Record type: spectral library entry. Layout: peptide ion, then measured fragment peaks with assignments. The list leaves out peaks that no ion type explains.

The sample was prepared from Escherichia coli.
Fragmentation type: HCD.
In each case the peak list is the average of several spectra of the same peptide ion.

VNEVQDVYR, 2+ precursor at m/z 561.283
84.045 24 Imm-E-H2O
87.056 27 Imm-N
88.040 21 Imm-D
101.072 30 Imm-Q
102.056 30 Imm-E
136.076 39 Imm-Y
175.119 68 y1
186.124 12 a2
197.092 31 b2-NH3
214.119 75 b2
326.135 20 b3-NH3
338.183 21 y2
437.253 44 y3
552.279 36 y4
662.325 11 y5-H2O
663.314 20 y5-NH3
680.335 100 y5
779.406 67 y6
890.434 12 y7-H2O
908.446 67 y7
1005.457 10 y8-NH3
1022.487 31 y8
Certainty: firm, 99%

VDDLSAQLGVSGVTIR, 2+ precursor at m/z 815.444
159.077 5 internal SA
175.119 21 y1
187.108 5 a2
215.102 8 b2
229.117 8 internal DL
240.134 10 internal GVT-H2O
258.145 22 internal GVT
287.135 6 internal SAQ
288.204 6 y2
298.141 4 internal DLS-H2O
299.170 19 internal QLG
316.149 6 internal DLS
330.130 56 b3
344.146 7 internal DDL
389.251 13 y3
415.220 6 a4
443.216 5 b4
512.234 5 b5-H2O
545.342 12 y5
632.373 36 y6
731.443 11 y7
788.464 100 y8
901.548 54 y9
1012.578 9 y10-NH3
1029.605 40 y10
1100.641 33 y11
1170.650 6 y12-NH3
1187.676 41 y12
Certainty: firm, 99%

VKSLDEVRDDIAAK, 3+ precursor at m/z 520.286
129.103 100 y1-H2O
130.087 11 y1-NH3
147.114 20 y1
200.141 3 y2-H2O
201.125 3 y2-NH3
218.152 10 y2
228.172 6 b2
289.189 4 y3
402.274 6 y4
444.254 6 y8^2
487.266 7 y13^3
508.775 4 y9^2
514.285 2 precursor-H2O^3
566.289 3 y10^2
622.833 5 y11^2
657.345 4 y12-H2O^2
666.348 57 y12^2
671.359 3 b12^2
730.399 11 y13^2
1114.545 7 y10-NH3
Certainty: firm, 99%

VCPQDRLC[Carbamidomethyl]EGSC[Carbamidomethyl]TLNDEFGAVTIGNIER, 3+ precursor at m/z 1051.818
101.071 12 Imm-Q
102.055 9 Imm-E
120.081 27 Imm-F
129.066 8 internal GA
133.043 14 Imm-C(cam)
175.090 14 a2
175.119 48 y1
201.123 12 internal VT
203.084 10 b2
226.118 19 internal PQ
230.077 13 internal ND
245.076 8 internal DE
276.133 7 internal FGA
287.134 7 y2-NH3
304.161 10 y2
341.145 11 internal PQD
359.119 12 internal NDE
417.244 7 y3
497.244 7 internal PQDR
531.287 8 y4
588.309 71 y5
699.323 10 b6
701.392 35 y6
785.414 7 y7-NH3
802.440 100 y7
812.406 7 b7
901.508 58 y8
972.436 8 b8
972.542 26 y9
1029.567 96 y10
1101.478 12 b9
1158.494 7 b10
1176.635 47 y11
1245.528 8 b11
1305.676 16 y12
1420.701 11 y13
1534.743 10 y14
Certainty: firm, 99%